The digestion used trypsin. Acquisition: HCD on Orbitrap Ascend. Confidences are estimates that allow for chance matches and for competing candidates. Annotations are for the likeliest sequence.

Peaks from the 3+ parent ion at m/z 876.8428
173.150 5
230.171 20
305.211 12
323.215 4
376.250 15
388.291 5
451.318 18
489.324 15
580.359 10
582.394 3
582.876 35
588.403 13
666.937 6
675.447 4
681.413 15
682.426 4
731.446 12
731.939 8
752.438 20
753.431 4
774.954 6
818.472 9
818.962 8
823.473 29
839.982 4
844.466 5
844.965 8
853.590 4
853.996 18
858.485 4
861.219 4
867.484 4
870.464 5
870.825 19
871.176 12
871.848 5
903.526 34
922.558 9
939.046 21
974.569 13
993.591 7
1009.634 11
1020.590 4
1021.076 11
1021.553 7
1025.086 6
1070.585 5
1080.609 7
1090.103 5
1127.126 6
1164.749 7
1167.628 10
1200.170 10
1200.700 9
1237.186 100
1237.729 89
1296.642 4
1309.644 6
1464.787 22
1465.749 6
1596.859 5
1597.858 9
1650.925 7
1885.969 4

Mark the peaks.
m/z 451.318: y1+ +K(tmtpro)
m/z 580.359: y2+ +E
m/z 681.413: y3+ +T
m/z 752.438: y4+ +A
m/z 823.473: y5+ +A
m/z 922.558: y6+ +V
m/z 993.591: y7+ +A
m/z 1080.609: y8+ +S
m/z 1167.628: y9+ +S
m/z 1464.787: y12+ +PAE
m/z 1021.076: y15++ +SGK(tmtpro)
m/z 1070.585: y16++ +V
m/z 1127.126: y17++ +L
m/z 376.250: b1+ +(tmtpro)-A
m/z 489.324: b2+ +L
m/z 588.403: b3+ +V
m/z 675.447: b4+ +S
m/z 1164.749: b6+ +GK(tmtpro)
m/z 582.876: b6++
m/z 666.937: b8++ +PA
m/z 731.446: b9++ +E
m/z 774.954: b10++ +S
m/z 818.472: b11++ +S
m/z 853.996: b12++ +A
m/z 903.526: b13++ +V
m/z 939.046: b14++ +A
m/z 974.569: b15++ +A
m/z 1025.086: b16++ +T
m/z 871.176: prec-NH3+++
m/z 305.211: tag ion

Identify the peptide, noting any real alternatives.
(tmtpro)-ALVSGK(tmtpro)PAESSAVAATEK(tmtpro)
Posterior probability: 99%